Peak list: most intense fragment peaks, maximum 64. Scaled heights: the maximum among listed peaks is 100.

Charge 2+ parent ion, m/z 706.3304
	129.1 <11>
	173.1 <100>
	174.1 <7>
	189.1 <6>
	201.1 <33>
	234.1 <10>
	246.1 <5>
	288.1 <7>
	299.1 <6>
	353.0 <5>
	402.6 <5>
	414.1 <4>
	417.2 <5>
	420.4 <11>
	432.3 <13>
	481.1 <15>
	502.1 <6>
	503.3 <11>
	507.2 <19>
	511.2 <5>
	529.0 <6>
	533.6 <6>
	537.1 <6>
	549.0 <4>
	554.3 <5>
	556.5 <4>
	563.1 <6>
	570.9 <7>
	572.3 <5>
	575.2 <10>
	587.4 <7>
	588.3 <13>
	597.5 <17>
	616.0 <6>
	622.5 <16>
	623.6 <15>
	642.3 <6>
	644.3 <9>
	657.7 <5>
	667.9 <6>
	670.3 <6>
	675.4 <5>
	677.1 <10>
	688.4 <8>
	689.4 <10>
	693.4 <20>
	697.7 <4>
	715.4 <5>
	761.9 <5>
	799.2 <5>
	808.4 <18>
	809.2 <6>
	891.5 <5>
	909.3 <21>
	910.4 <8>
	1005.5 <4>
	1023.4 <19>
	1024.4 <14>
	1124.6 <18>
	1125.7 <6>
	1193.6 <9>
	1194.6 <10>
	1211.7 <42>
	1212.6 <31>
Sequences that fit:
1. TVSTNTDAN(deam)SSVSK (0.99)
Mods: deamidation on N9
Formula: C55H94N16O27
Precursor mass error: -0.8 ppm
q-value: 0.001
Protein's organism: Ruminiclostridium cellulolyticum
Stretches of unproven order: T1-V2, S11-V12, S13-K14
Ion assignments: 234.1 y2, 420.4 y4, 507.2 y5, 622.5 y6, 693.4 y7, 808.4 y8, 909.3 y9, 1023.4 y10, 1124.6 y11, 563.1 y11^2, 1211.7 y12, 201.1 b2, 288.1 b3, 503.3 b5, 129.1 y1-H2O, 675.4 y7-H2O, 891.5 y9-H2O, 1005.5 y10-H2O, 1193.6 y12-H2O, 1194.6 y12-NH3, 597.5 y12-H2O^2, 587.4 b6-NH3, 173.1 a2, 910.4 y9 M+1, 1024.4 y10 M+1, 1125.7 y11 M+1, 1212.6 y12 M+1

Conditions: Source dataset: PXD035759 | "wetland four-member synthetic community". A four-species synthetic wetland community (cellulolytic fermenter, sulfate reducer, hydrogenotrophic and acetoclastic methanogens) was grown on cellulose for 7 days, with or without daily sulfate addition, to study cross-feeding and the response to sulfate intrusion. Experimental condition: organism: Ruminiclostridium cellulolyticum + Desulfovibrio vulgaris + Methanospirillum hungatei + Methanosaeta concilii; strain: H10 + Hildenborough + JF-1 + GP6; material: cells (quad-culture cell pellet); medium: modified VM medium with 10 g/L cellulose. The protein sample was treated with trypsin for digestion. Fragmentation by HCD; spectra measured on LTQ Orbitrap Elite. Low-resolution MS/MS; allow 0.5 m/z on fragment masses.